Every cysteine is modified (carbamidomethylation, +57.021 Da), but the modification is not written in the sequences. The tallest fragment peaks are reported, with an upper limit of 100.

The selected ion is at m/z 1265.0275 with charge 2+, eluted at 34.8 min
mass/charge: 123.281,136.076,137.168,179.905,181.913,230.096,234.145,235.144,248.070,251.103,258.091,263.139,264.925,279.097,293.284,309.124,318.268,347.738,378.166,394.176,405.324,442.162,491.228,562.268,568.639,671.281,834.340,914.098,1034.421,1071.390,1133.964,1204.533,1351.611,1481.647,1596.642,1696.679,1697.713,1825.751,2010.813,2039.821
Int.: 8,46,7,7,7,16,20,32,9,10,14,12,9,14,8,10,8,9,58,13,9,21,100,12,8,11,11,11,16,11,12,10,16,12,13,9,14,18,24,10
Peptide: unassigned

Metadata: Biological source: Homo sapiens. The proteins were cleaved with trypsin. Mass spectrometer: Q Exactive.